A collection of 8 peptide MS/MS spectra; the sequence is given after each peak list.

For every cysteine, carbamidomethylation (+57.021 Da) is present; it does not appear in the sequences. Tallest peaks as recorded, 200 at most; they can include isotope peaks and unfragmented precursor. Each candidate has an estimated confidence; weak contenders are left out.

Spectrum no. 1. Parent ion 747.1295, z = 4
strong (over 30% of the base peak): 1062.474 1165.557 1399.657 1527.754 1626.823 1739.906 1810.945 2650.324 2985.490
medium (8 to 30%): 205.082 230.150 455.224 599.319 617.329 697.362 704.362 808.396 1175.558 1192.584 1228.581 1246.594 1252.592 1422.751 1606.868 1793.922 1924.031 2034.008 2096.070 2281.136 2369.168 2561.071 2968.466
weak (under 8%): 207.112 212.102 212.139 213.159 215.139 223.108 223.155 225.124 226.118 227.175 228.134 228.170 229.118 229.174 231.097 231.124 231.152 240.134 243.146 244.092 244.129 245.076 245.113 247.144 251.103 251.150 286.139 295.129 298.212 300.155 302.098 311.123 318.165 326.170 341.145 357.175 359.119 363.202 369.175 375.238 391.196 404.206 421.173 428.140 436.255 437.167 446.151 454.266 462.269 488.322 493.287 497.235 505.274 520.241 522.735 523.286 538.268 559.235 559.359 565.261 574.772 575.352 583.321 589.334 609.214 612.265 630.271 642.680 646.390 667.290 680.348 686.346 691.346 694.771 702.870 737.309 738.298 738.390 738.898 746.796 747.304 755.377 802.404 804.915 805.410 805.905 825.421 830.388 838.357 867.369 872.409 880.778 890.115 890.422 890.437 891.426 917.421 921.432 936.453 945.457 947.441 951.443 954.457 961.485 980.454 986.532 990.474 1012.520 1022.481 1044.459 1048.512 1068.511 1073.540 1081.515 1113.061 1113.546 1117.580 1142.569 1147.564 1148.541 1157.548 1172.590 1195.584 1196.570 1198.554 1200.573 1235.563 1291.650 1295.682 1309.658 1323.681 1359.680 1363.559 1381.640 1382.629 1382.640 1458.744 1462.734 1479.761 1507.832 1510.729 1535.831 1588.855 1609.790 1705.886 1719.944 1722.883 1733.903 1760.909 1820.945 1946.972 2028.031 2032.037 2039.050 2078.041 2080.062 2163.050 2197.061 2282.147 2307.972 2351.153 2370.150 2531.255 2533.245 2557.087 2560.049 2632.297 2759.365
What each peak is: [(1062.474, "b10"), (2985.490, "prec"), (1626.823, "y14"), (1810.945, "y16"), (1527.754, "y13"), (1739.906, "y15"), (2650.324, "b24-H2O"), (1399.657, "y12"), (1165.557, "y10"), (1246.594, "b12"), (1252.592, "y11"), (617.329, "b5"), (1175.558, "b11"), (230.150, "TK internal"), (2096.070, "y19"), (1924.031, "y17"), (455.224, "y4"), (2369.168, "y22"), (1793.922, "y16-NH3"), (704.362, "b6"), (599.319, "b5-H2O"), (697.362, "y6"), (205.082, "y2"), (1228.581, "b12-H2O"), (808.396, "y7-NH3"), (1722.883, "y15-NH3"), (1510.729, "y13-NH3"), (1157.548, "b11-H2O"), (1044.459, "b10-H2O"), (1359.680, "b13"), (228.170, "VK internal"), (1458.744, "b14"), (454.266, "b4"), (825.421, "y7"), (954.457, "y8"), (318.165, "y3"), (936.453, "y8-H2O"), (2531.255, "b23"), (1148.541, "y10-NH3"), (1820.945, "b17"), (326.170, "b3"), (229.118, "DL internal"), (1235.563, "y11-NH3"), (947.441, "b9"), (589.334, "a5"), (223.108, "YS-CO internal"), (359.119, "GEGD internal"), (2032.037, "b19"), (2039.050, "y18"), (251.150, "HI internal"), (686.346, "b6-H2O"), (1068.511, "y9"), (755.377, "y13-H2O(2+)"), (462.269, "VKFS internal"), (357.175, "GDLA internal"), (363.202, "KFS internal"), (212.139, "TK-H2O internal"), (680.348, "b13(2+)"), (286.139, "GDL internal"), (488.322, "IVKF internal"), (493.287, "NKHI internal"), (251.103, "YS internal"), (437.167, "YSGE internal"), (1733.903, "b16"), (298.212, "LAI internal"), (804.915, "y14-H2O(2+)"), (1147.564, "a11"), (244.092, "NE internal"), (574.772, "y10-NH3(2+)"), (300.155, "y3-H2O"), (2351.153, "y22-H2O"), (872.409, "b8-H2O"), (213.159, "IV internal"), (1382.629, "y12-NH3"), (583.321, "y5"), (212.102, "PN internal"), (1609.790, "y14-NH3"), (522.735, "b10-H2O(2+)"), (231.152, "TK internal M+1"), (223.155, "HI-CO internal"), (302.098, "EGD internal"), (341.145, "PNE internal"), (404.206, "y7-H2O(2+)"), (890.115, "b24(3+)"), (375.238, "VKF internal"), (436.255, "b4-H2O"), (207.112, "b2-H2O"), (890.422, "b8"), (225.124, "b2"), (215.139, "IT internal"), (229.174, "VK internal M+1"), (243.146, "NK internal"), (1113.061, "y20(2+)"), (1381.640, "y12-H2O")]
Putative IDs:
- [Gln->pyro-Glu]-QITKYSGEGDLAIVKFSPNEQNKHIGE (prob. 99%)
Modified residues: cyclisation to pyroglutamate on the N-terminus
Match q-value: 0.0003
Protein's organism: Staphylococcus aureus
Measured neutral mass: 2984.489 Da
Order not fixed by the main ion series: Q1-I2, G26-E27

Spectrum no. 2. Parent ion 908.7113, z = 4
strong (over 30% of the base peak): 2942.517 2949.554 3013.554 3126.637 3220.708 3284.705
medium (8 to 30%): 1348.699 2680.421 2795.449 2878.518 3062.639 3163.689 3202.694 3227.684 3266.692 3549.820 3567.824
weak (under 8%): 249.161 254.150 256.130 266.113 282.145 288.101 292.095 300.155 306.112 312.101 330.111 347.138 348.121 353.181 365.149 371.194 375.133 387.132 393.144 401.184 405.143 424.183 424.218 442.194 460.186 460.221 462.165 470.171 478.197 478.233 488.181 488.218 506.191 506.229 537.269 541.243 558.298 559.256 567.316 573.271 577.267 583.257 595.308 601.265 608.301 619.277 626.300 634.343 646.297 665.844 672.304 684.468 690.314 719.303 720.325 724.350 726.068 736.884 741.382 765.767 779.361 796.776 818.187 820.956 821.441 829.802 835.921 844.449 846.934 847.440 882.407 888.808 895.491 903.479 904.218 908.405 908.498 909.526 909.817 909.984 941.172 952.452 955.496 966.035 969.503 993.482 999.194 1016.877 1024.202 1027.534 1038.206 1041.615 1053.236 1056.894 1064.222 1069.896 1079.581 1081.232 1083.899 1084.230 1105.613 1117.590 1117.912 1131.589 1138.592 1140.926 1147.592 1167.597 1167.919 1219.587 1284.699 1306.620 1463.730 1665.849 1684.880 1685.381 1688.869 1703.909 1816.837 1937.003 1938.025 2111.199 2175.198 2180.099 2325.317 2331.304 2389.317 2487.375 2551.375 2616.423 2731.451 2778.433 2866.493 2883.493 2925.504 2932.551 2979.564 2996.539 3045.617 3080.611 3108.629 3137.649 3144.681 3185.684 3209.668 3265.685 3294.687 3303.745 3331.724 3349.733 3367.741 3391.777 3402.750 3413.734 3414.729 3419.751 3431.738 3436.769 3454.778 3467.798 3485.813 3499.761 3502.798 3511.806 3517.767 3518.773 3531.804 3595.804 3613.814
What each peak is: [(3284.705, "y28"), (3013.554, "y25"), (3126.637, "y26"), (2942.517, "y24"), (3220.708, "y28-CH4SO"), (2949.554, "y25-CH4SO"), (3227.684, "y27"), (3266.692, "y28-H2O"), (3062.639, "y26-CH4SO"), (2878.518, "y24-CH4SO"), (2795.449, "y23"), (2680.421, "y22"), (3163.689, "y27-CH4SO"), (1348.699, "y11"), (488.181, "b5-H2O"), (330.111, "b3-H2O"), (3209.668, "y27-H2O"), (3431.738, "y29"), (2996.539, "y25-NH3"), (3367.741, "y29-CH4SO"), (3454.778, "y30-CH4SO"), (2551.375, "y21"), (2731.451, "y23-CH4SO"), (2925.504, "y24-NH3"), (1105.613, "y9"), (2616.423, "y22-CH4SO"), (3108.629, "y26-H2O"), (2175.198, "y18"), (601.265, "b6-H2O"), (506.191, "b5"), (348.121, "b3"), (1284.699, "y11-CH4SO"), (2111.199, "y18-CH4SO"), (3413.734, "y29-H2O"), (405.143, "b4"), (393.144, "SM[Oxidation]GT internal"), (1041.615, "y9-CH4SO"), (2778.433, "y23-NH3"), (292.095, "SM[Oxidation]G internal"), (2487.375, "y21-CH4SO"), (3414.729, "y29-H2O M+1"), (844.449, "y14-NH3(2+)"), (288.101, "M[Oxidation]GT-H2O internal"), (1463.730, "y12"), (619.277, "b6"), (796.776, "y20(3+)"), (478.197, "a5"), (306.112, "M[Oxidation]GT internal"), (690.314, "b7"), (2331.304, "y19"), (442.194, "b5-CH4SO"), (665.844, "y11-H2O(2+)"), (387.132, "b4-H2O"), (672.304, "b7-H2O"), (966.035, "y16(2+)"), (300.155, "y3-H2O"), (1079.581, "y18-NH3(2+)")]
Putative IDs:
- [Acetyl]-ASM[Oxidation]GTLAFDEYGRPFLIIKDQDRKSRLM[Oxidation]GLE (prob. 90%)
Modified residues: acetylation on the N-terminus, oxidation on M3 and oxidation on M28
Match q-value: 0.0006
Protein's organism: Homo sapiens
Measured neutral mass: 3630.816 Da
Order not fixed by the main ion series: A1-S2, P14-F15, L16-K19, Q21-D22, R23-E31

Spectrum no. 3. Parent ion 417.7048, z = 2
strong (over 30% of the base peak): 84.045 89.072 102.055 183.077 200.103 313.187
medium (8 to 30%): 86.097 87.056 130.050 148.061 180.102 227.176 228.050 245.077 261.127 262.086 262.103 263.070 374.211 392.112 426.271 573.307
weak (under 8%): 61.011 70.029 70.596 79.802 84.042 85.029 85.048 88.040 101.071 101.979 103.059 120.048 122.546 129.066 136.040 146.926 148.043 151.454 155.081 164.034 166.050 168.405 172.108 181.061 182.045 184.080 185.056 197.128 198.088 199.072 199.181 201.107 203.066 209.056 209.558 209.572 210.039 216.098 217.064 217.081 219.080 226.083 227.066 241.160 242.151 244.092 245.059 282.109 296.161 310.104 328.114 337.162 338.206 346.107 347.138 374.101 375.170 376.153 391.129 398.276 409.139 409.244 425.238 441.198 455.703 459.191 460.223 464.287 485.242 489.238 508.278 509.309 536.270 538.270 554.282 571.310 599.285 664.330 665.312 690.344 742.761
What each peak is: [(200.103, "b2"), (102.055, "Imm-E"), (313.187, "b3"), (183.077, "b2-NH3"), (84.045, "Imm-E-H2O"), (148.061, "y1"), (426.271, "b4"), (245.077, "y2-NH3"), (86.097, "Imm-L/I"), (130.050, "y1-H2O"), (87.056, "Imm-N"), (262.103, "y2"), (262.086, "M[Oxidation]N internal"), (261.127, "LM[Oxidation] internal"), (227.176, "LL internal"), (573.307, "b5"), (392.112, "y3-NH3"), (374.211, "LLM[Oxidation] internal"), (409.139, "y3"), (296.161, "b3-NH3"), (101.071, "Imm-Q"), (201.107, "b2 M+1"), (199.181, "LL-CO internal"), (172.108, "a2"), (375.170, "LM[Oxidation]N internal"), (409.244, "b4-NH3"), (391.129, "y3-H2O"), (398.276, "a4"), (244.092, "y2-H2O"), (571.310, "y5-CH4SO"), (184.080, "b2-NH3 M+1"), (242.151, "QL internal"), (103.059, "Imm-E M+1"), (85.048, "Imm-E-H2O M+1"), (509.309, "b5-CH4SO")]
Putative IDs:
- AQLLM[Oxidation]NE (prob. 99%)
Modified residues: oxidation on M5
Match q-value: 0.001
Protein's organism: Homo sapiens
Measured neutral mass: 833.395 Da
Order not fixed by the main ion series: A1-Q2

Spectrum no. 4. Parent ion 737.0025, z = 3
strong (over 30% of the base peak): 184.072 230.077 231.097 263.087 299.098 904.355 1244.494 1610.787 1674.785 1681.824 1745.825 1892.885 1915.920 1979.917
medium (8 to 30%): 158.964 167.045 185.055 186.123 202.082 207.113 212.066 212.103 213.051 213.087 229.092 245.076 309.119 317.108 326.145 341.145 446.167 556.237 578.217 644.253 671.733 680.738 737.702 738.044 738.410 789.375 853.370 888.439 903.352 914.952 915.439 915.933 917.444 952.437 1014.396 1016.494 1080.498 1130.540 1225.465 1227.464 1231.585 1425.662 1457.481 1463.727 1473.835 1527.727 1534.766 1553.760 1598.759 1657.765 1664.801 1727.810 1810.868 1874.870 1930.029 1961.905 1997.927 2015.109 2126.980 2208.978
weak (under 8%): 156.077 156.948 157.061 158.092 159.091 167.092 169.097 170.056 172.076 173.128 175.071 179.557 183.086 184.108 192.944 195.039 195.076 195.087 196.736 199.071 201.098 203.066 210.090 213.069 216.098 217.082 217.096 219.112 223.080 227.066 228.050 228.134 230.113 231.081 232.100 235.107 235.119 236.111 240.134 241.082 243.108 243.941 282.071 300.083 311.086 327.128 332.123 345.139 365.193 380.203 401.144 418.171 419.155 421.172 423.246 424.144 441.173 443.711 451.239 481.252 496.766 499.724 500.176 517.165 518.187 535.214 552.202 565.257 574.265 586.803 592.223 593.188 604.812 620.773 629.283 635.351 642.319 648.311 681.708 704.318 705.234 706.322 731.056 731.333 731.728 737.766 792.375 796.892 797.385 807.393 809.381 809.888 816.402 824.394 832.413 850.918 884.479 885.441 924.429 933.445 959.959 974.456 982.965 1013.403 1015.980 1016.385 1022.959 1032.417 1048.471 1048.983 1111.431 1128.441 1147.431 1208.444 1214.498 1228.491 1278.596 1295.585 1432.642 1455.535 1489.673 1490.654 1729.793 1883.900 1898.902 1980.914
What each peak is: [(230.077, "b2"), (1681.824, "y16-CH4SO"), (1979.917, "y18"), (1745.825, "y16"), (1915.920, "y18-CH4SO"), (299.098, "b3-H2O"), (1892.885, "y17"), (263.087, "y2"), (1610.787, "y15-CH4SO"), (1674.785, "y15"), (853.370, "y7"), (789.375, "y7-CH4SO"), (202.082, "a2"), (317.108, "b3"), (952.437, "y8"), (212.066, "b2-H2O"), (2208.978, "prec"), (1727.810, "y16-H2O"), (888.439, "y8-CH4SO"), (1553.760, "y14-CH4SO"), (1016.494, "y9-CH4SO"), (1961.905, "y18-H2O"), (213.051, "b2-NH3"), (245.076, "y2-H2O"), (1231.585, "y11-CH4SO"), (1874.870, "y17-H2O"), (1080.498, "y9"), (1997.927, "b19-CH4SO"), (446.167, "b4-H2O"), (1130.540, "y10-CH4SO"), (1657.765, "y15-NH3"), (1425.662, "y13-CH4SO"), (809.888, "y14(2+) M+1"), (629.283, "b12(2+)"), (924.429, "b17(2+)"), (1980.914, "y18 M+1"), (1295.585, "y11"), (300.083, "b3-NH3"), (809.381, "y14(2+)"), (565.257, "b11(2+)"), (1489.673, "y13"), (231.081, "b2 M+1"), (213.069, "b2-H2O M+1"), (380.203, "GKGH internal"), (592.223, "y5-H2O"), (620.773, "b12-NH3(2+)"), (535.214, "b5"), (421.172, "DSFA internal"), (499.724, "b10-NH3(2+)"), (518.187, "b5-NH3"), (1022.959, "b19-NH3(2+)"), (1432.642, "y12")]
Putative IDs:
- NDSFAGKGHTNQVSRM[Oxidation]TVDE (prob. 99%)
Modified residues: oxidation on M16
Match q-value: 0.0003
Protein's organism: Homo sapiens
Measured neutral mass: 2207.986 Da
Order not fixed by the main ion series: N1-D2, T10-N11, S14-T17, D19-E20

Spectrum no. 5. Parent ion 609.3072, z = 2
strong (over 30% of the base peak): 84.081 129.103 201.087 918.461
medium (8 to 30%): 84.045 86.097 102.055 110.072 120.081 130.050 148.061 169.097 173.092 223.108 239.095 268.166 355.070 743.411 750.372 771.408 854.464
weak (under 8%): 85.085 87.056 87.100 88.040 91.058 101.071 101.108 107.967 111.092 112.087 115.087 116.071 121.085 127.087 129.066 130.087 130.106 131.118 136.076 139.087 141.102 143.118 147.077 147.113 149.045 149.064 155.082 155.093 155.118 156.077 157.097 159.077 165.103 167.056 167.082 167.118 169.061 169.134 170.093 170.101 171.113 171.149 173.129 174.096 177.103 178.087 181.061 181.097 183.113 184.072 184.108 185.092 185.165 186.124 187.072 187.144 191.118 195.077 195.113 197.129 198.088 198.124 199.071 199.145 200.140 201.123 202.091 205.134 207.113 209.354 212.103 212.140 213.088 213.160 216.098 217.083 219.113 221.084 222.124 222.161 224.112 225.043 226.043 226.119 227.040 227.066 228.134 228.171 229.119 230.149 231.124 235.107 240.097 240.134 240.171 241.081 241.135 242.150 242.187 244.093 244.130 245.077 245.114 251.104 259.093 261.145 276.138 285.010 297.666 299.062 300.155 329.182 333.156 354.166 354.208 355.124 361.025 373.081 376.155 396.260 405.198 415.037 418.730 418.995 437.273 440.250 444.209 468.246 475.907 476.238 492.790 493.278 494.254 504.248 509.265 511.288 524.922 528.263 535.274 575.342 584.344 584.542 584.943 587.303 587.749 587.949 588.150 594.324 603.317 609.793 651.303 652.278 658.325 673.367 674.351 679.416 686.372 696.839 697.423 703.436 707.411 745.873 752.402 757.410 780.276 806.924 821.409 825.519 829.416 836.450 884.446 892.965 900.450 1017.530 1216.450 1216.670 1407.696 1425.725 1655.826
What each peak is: [(201.087, "b2"), (918.461, "y8"), (84.081, "Imm-K-NH3"), (86.097, "Imm-L/I"), (854.464, "y8-CH4SO"), (173.092, "a2"), (84.045, "Imm-E-H2O"), (148.061, "y1"), (102.055, "Imm-E"), (750.372, "y6"), (130.050, "y1-H2O"), (268.166, "VPA internal"), (300.155, "b3"), (821.409, "y7"), (651.303, "y5"), (511.288, "PAVKD internal"), (396.260, "PAVK internal"), (658.325, "PAVKDM[Oxidation] internal"), (202.091, "b2 M+1"), (261.145, "y2"), (900.450, "y8-H2O"), (686.372, "y6-CH4SO"), (587.303, "y5-CH4SO"), (504.248, "KDM[Oxidation]L internal"), (88.040, "Imm-D"), (85.085, "Imm-K-NH3 M+1"), (757.410, "y7-CH4SO"), (509.265, "y9(2+)"), (376.155, "DM[Oxidation]L internal"), (87.100, "Imm-L/I M+1"), (174.096, "a2 M+1"), (101.108, "Imm-K"), (440.250, "a5"), (468.246, "b5"), (149.064, "y1 M+1"), (1017.530, "y9")]
Putative IDs:
- AEVPAVKDM[Oxidation]LE (prob. 99%)
Modified residues: oxidation on M9
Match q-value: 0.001
Protein's organism: Homo sapiens
Measured neutral mass: 1216.600 Da
Order not fixed by the main ion series: A1-E2, K7-M9

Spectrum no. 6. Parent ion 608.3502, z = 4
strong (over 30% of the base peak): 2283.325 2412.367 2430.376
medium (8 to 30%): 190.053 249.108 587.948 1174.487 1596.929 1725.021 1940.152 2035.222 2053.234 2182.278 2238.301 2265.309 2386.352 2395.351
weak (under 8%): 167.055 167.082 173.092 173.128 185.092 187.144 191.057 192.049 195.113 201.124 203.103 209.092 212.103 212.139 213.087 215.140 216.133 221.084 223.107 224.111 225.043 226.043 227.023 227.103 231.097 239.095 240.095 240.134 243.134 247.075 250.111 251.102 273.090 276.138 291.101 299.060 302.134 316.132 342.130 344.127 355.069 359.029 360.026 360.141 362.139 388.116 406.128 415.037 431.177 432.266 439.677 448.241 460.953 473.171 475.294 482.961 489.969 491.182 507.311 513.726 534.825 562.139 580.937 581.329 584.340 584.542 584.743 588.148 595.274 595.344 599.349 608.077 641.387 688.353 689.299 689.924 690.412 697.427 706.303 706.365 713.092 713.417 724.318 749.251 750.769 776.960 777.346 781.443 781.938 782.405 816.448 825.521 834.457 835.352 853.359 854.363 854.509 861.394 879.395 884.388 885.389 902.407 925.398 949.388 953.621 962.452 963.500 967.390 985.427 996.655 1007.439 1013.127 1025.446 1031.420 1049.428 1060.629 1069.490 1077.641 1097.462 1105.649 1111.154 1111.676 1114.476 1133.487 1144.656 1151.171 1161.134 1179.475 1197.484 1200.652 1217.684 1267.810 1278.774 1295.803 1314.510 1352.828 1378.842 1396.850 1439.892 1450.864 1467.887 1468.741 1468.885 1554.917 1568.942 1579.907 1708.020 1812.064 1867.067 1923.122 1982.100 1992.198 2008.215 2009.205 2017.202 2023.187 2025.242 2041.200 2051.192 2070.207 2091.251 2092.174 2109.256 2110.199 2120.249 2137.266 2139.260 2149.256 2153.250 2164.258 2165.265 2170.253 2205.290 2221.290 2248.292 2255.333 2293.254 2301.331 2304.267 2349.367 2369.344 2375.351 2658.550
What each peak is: [(2430.376, "prec"), (2283.325, "b20"), (2182.278, "b19"), (2035.222, "b18-H2O"), (2265.309, "b20-H2O"), (1725.021, "b15"), (1596.929, "b14"), (2053.234, "b18"), (249.108, "y2"), (1940.152, "b17"), (1111.676, "b9"), (2165.265, "b19-H2O M+1"), (2164.258, "b19-H2O"), (1579.907, "b14-NH3"), (2255.333, "a20"), (231.097, "y2-H2O"), (706.365, "y6"), (834.457, "y7"), (1467.887, "b13"), (1396.850, "b12"), (1450.864, "b13-NH3"), (2025.242, "a18"), (1923.122, "b17-NH3"), (689.924, "b12-H2O(2+)"), (690.412, "b12-NH3(2+)"), (302.134, "TAE internal"), (963.500, "y8"), (1439.892, "a13"), (250.111, "y2 M+1"), (1812.064, "b16"), (1468.885, "b13 M+1"), (1267.810, "a11"), (489.969, "b13(3+)"), (1378.842, "b12-H2O"), (996.655, "b8"), (1568.942, "a14"), (1295.803, "b11"), (1278.774, "b11-NH3"), (816.448, "y7-H2O"), (360.141, "y3-H2O"), (854.509, "b15-NH3(2+)"), (688.353, "y6-H2O")]
Putative IDs:
- KATRKRVRDALTAEKSKIETE (prob. 99%)
Modified residues: none
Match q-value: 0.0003
Protein's organism: Homo sapiens
Measured neutral mass: 2429.372 Da
Order not fixed by the main ion series: K1-R8, A10-L11

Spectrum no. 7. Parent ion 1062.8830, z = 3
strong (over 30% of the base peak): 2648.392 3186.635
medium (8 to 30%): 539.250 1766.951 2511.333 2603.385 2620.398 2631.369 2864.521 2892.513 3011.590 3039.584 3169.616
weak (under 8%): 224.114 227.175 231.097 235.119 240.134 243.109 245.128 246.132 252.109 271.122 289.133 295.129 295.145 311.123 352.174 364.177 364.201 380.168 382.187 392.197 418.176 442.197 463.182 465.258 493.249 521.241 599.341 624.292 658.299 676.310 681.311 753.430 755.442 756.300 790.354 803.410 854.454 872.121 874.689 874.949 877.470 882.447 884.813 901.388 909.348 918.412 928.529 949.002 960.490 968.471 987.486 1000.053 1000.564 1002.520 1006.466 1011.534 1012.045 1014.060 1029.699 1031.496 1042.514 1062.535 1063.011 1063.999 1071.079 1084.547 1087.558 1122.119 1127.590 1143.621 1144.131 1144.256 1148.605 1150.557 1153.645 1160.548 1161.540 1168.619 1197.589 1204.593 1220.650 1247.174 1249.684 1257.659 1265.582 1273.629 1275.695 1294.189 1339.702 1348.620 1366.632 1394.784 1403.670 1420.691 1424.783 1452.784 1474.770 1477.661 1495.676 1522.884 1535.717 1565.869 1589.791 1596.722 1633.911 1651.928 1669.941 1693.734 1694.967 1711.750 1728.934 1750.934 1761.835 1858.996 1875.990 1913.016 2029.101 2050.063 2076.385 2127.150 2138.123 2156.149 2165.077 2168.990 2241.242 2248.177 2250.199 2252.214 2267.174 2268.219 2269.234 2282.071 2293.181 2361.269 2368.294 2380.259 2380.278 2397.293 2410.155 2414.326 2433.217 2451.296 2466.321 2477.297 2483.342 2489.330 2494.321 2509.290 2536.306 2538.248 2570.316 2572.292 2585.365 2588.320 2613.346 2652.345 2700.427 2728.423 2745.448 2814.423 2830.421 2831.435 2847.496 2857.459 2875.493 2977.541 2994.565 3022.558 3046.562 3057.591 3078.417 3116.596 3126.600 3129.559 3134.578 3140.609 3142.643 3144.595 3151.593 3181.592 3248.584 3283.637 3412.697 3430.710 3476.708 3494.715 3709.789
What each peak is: [(3186.635, "prec"), (2648.392, "b22"), (2620.398, "a22"), (2511.333, "b21"), (1766.951, "b15"), (2892.513, "b24"), (539.250, "y4"), (2631.369, "b22-NH3"), (3039.584, "b25"), (2864.521, "a24"), (3011.590, "a25"), (2156.149, "b18"), (2397.293, "b20"), (2588.320, "y21"), (2494.321, "b21-NH3"), (245.128, "PF internal"), (2745.448, "b23"), (295.129, "y2"), (2875.493, "b24-NH3"), (2269.234, "b19"), (1420.691, "y11"), (392.197, "PFF internal"), (3022.558, "b25-NH3"), (658.299, "y5-H2O"), (1651.928, "b14"), (2831.435, "y23"), (599.341, "b5"), (2728.423, "b23-NH3"), (2483.342, "a21"), (676.310, "y5"), (790.354, "y6"), (1031.496, "y8"), (1522.884, "b13"), (2241.242, "a19"), (235.119, "HP internal"), (442.197, "y3"), (2138.123, "b18-H2O"), (1153.645, "b9"), (1273.629, "y10"), (1014.060, "b17(2+)"), (2252.214, "b19-NH3"), (246.132, "PF internal M+1"), (1535.717, "y12"), (1633.911, "b14-H2O"), (1160.548, "y9"), (918.412, "y7"), (224.114, "NH-CO internal"), (2380.259, "b20-NH3"), (252.109, "NH internal"), (493.249, "IQNH internal"), (2814.423, "y23-NH3"), (901.388, "y7-NH3"), (521.241, "y4-H2O"), (1394.784, "b12"), (1403.670, "y11-NH3"), (295.145, "FF internal"), (227.175, "b2"), (1247.174, "b21-H2O(2+)"), (382.187, "HPF internal"), (755.442, "b6"), (380.168, "QNH internal"), (243.109, "QN internal"), (753.430, "b13-NH3(2+)"), (949.002, "b16-NH3(2+)")]
Putative IDs:
- LLEKDRQNRLGAKEDFLEIQNHPFFE (prob. 99%)
Modified residues: none
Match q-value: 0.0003
Protein's organism: Homo sapiens
Measured neutral mass: 3185.627 Da
Order not fixed by the main ion series: K4-D5, Q7-R9, L10-A12

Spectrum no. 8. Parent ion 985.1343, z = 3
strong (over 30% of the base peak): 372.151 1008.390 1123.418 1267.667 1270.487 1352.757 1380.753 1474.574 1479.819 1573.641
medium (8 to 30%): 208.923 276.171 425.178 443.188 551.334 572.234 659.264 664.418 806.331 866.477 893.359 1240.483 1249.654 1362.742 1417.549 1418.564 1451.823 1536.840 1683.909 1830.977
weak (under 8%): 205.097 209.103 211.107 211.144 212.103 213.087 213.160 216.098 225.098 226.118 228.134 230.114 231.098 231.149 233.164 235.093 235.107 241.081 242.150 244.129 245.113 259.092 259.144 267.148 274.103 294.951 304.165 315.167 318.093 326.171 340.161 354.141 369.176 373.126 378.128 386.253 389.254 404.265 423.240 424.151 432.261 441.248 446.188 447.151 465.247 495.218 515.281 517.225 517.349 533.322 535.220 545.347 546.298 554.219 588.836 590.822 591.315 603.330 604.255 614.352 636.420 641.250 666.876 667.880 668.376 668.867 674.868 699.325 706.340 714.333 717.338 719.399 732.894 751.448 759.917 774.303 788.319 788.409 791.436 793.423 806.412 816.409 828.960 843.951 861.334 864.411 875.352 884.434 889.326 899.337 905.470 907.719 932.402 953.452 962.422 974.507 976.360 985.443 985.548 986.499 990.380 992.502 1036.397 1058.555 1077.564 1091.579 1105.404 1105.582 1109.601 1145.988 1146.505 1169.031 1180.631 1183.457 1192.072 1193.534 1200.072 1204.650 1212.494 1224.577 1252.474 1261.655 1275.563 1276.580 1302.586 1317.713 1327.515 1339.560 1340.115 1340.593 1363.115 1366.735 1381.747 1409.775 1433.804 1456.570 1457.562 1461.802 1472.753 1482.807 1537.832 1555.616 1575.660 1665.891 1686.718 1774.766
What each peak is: [(1474.574, "y13"), (1270.487, "y11"), (1380.753, "b12"), (1123.418, "y10"), (1479.819, "b13"), (1267.667, "b11"), (1573.641, "y14"), (372.151, "y3"), (1352.757, "a12"), (1008.390, "y9"), (1683.909, "b15"), (659.264, "y6"), (1536.840, "b14"), (893.359, "y8"), (276.171, "b2"), (664.418, "b5"), (443.188, "y4"), (1362.742, "b12-H2O"), (806.331, "y7"), (551.334, "b4"), (1417.549, "y12"), (1418.564, "y12 M+1"), (1451.823, "a13"), (866.477, "b7"), (572.234, "y5"), (1830.977, "b16"), (425.178, "y4-H2O"), (1249.654, "b11-H2O"), (1456.570, "y13-H2O"), (1381.747, "b12 M+1"), (404.265, "b3"), (1252.474, "y11-H2O"), (1105.404, "y10-H2O"), (209.103, "AH internal"), (354.141, "y3-H2O"), (1461.802, "b13-H2O"), (1457.562, "y13-H2O M+1"), (1665.891, "b15-H2O"), (225.098, "HS internal"), (304.165, "VGF internal"), (1275.563, "y23(2+)"), (788.319, "y7-H2O"), (389.254, "KFI internal"), (751.448, "b6"), (1180.631, "b10"), (378.128, "FDD internal"), (533.322, "b4-H2O"), (1537.832, "b14 M+1"), (990.380, "y9-H2O"), (875.352, "y8-H2O"), (1686.718, "y15"), (590.822, "b10(2+)"), (554.219, "y5-H2O"), (213.160, "IV internal"), (259.144, "b2-NH3"), (1109.601, "b9"), (641.250, "y6-H2O"), (274.103, "DAS internal"), (446.188, "SDKD internal"), (244.129, "DK internal"), (205.097, "GF internal"), (636.420, "a5"), (517.349, "KKFI internal"), (315.167, "KDA internal"), (386.253, "b3-H2O"), (546.298, "b9-H2O(2+)"), (759.917, "b14-H2O(2+)"), (235.107, "SF internal"), (1091.579, "b9-H2O"), (318.093, "DDS internal"), (235.093, "y2")]
Putative IDs:
- FKKFISDKDASIVGFFDDSFSEAHSE (prob. 99%)
Modified residues: none
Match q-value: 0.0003
Protein's organism: Homo sapiens
Measured neutral mass: 2952.381 Da
Order not fixed by the main ion series: F1-K2, K8-D9, S25-E26

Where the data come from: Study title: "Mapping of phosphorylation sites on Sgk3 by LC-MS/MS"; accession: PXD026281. Sample from Homo sapiens. Affinity- and ion-exchange-purified Sgk3 was reduced, alkylated with iodoacetamide, digested with GluC in urea/ammonium bicarbonate, and desalted on C18 stagetips. Nano-LC on a C18 column with a 60 min gradient, then data-dependent HCD on a Q Exactive HF or HF-X. Experimental condition: strain: HEK 293T cells (expression host); material: purified recombinant Sgk3 protein; extract: GluC digest. Proteolysis was carried out with Glu-C. Fragment m/z values are singly charged equivalents where a charge could be assigned, and as recorded otherwise.